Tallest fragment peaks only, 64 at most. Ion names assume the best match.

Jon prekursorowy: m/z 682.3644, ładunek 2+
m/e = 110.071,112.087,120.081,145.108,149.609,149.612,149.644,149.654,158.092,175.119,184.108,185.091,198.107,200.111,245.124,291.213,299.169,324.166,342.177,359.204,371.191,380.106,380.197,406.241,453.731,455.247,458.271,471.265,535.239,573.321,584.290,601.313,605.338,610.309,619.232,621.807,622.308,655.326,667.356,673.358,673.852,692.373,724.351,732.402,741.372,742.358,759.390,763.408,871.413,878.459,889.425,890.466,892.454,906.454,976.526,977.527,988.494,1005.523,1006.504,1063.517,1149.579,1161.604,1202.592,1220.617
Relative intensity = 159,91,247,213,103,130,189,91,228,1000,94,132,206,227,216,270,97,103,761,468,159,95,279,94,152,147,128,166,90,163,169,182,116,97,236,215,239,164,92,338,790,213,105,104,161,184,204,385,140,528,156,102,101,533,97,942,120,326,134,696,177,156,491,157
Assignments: 175.119 y1 +R, 359.204 y3 +PS, 458.271 y4 +V, 605.338 y5 +F, 692.373 y6 +S, 763.408 y7 +A, 892.454 y8 +E, 1006.504 y9 +N, 1063.517 y10 +G, 601.313 b4, 759.390 b6 +AS, 380.197 b6++, 906.454 b7 +F, 453.731 b7++, 1005.523 b8 +V, 158.092 y1-NH3, 245.124 y2-NH3, 342.177 y3-NH3, 455.247 b3-NH3, 584.290 b4-NH3, 655.326 b5-NH3, 741.372 b6-H2O, 742.358 b6-NH3, 371.191 b6-H2O++, 889.425 b7-NH3, 988.494 b8-NH3, 573.321 a4, 878.459 a7, 977.527 a8, 673.358 precursor-H2O++, 673.852 precursor-NH3++, 185.091 int PS, 112.087 imm(R-NH3), 120.081 imm(F), 145.108 whole tag
Possible peptides: {"[iTRAQ4plex]-RGNEASFVPSR": 0.99}
Modifications: an iTRAQ 4-plex tag on the N-terminus; Formula: C55[13C]3H94N19[15N]O18; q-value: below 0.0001; Protein: Myosin-11 (Myh11, O08638); Residues: 1930-1940

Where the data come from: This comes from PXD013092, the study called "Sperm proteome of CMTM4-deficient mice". The material is from Mus musculus. Conditions of this sample: material: sperm; itraq mix: Cmtm4 knockout and wild type. The protease here was trypsin. Instrument: Q Exactive.